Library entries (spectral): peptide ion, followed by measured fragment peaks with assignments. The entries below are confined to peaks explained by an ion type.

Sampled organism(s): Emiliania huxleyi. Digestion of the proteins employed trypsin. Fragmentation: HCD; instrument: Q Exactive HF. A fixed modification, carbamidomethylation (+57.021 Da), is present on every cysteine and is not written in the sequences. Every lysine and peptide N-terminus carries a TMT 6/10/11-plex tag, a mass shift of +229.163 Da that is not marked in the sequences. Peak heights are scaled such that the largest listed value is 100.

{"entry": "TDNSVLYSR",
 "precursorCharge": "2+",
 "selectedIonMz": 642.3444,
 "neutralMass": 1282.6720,
 "mz": [112.087,136.076,158.093,175.119,230.170,245.125,262.151,301.151,303.223,331.218,408.188,425.215,446.245,538.299,560.288,619.325,629.311,647.320,718.394,746.389,838.443,859.473],
 "abundance": [6,18,16,37,100,7,4,3,4,6,4,3,15,3,5,6,6,14,5,11,14,10],
 "annotation": ["immonium R-17","immonium Y","y1-17","y1","tag ion","y2-17","y2","NSV internal","a1","b1","y3-17","y3","b2","y4","b3","a4","b4-18","b4","a5","b5","y7","b6"]}
Confidence in the match: 99%

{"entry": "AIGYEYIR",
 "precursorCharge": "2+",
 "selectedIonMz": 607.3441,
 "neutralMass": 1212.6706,
 "mz": [102.055,112.087,136.076,157.109,158.093,175.119,193.097,221.092,230.170,249.160,265.119,271.177,273.212,277.154,288.203,293.113,301.207,334.176,350.135,386.297,414.292,434.240,451.266,463.219,471.313,513.199,634.376,735.424,763.419,800.394,898.488,913.478,926.483],
 "abundance": [3,6,66,3,17,70,11,8,100,19,3,11,30,5,5,10,49,3,6,8,19,7,21,3,34,3,23,7,42,9,8,8,16],
 "annotation": ["immonium E","immonium R-17","immonium Y","y1-18","y1-17","y1","GY-28 internal","GY internal","tag ion","YI-28 internal","YE-28 internal","y2-17","a1","YI internal","y2","YE internal","b1","IGY internal","GYE internal","a2","b2","y3-17","y3","IGYE internal","b3","GYEY internal","b4","a5","b5","y6","a6","y7","b6"]}
Confidence in the match: 99%

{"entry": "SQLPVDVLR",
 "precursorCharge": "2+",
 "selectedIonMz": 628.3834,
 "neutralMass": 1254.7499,
 "mz": [112.087,157.108,158.093,169.134,175.119,185.165,197.129,213.160,230.170,271.177,288.203,289.207,312.156,317.202,387.272,411.224,417.266,427.251,445.261,502.298,530.350,558.345,698.420,869.494,968.564],
 "abundance": [4,4,16,8,68,8,6,4,100,9,3,7,25,17,47,6,8,7,38,3,15,35,7,20,4],
 "annotation": ["immonium R-17","y1-18","y1-17","PV-28 internal","y1","VL-28 internal","PV internal","VL internal","tag ion","y2-17","y2","a1","PVD internal","b1","y3","PVDV internal","a2","b2-18","b2","y4","a3","b3","y6","b6","b7"]}
Confidence in the match: 99%

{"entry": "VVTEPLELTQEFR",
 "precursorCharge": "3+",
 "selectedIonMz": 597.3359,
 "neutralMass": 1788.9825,
 "mz": [102.055,120.081,158.093,175.119,230.170,301.244,305.161,322.188,329.239,340.187,428.307,451.230,511.345,529.355,562.262,579.289,630.403,640.387,658.398,680.337,793.421,922.463],
 "abundance": [16,55,15,39,76,18,8,38,47,12,40,11,27,27,6,12,14,14,100,19,11,11],
 "annotation": ["immonium E","immonium F","y1-17","y1","tag ion","a1","y2-17","y2","b1","EPL internal","b2","y3","b3-18","b3","y4-17","y4","a4","b4-18","b4","y5","y6","y7"]}
Confidence in the match: 99%

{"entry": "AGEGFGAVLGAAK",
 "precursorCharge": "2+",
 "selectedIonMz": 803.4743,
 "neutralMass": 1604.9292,
 "mz": [102.055,120.081,230.171,273.213,301.208,330.234,358.229,376.276,447.313,459.277,487.272,518.351,544.293,575.372,663.367,688.457,691.362,748.383,787.523,791.426,819.420,890.492,915.584,918.489,1031.574],
 "abundance": [2,8,100,12,12,2,8,28,12,7,10,4,7,11,5,3,3,6,2,4,9,2,3,8,3],
 "annotation": ["immonium E","immonium F","tag ion","a1","b1","a2","b2","y1","y2","a3","b3","y3","b4","y4","a5","y5","b5","b6","y6","a7","b7","a8","y8","b8","b9"]}
Confidence in the match: 99%

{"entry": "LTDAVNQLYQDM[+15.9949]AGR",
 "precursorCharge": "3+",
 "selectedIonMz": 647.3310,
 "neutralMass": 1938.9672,
 "mz": [101.071,136.076,158.093,175.119,230.170,232.141,303.178,315.260,343.255,386.215,444.303,450.213,501.242,559.329,565.241,629.300,630.366,701.440,729.434,792.364,843.477,905.449],
 "abundance": [7,35,7,11,100,7,6,14,20,25,4,5,10,67,5,10,75,6,20,14,4,4],
 "annotation": ["immonium Q","immonium Y","y1-17","y1","tag ion","y2","y3","a1","b1","y4-64","b2","y4","y5-64","b3","y5","y6-64","b4","a5","b5","y7-64","b6","y8-64"]}
Confidence in the match: 99%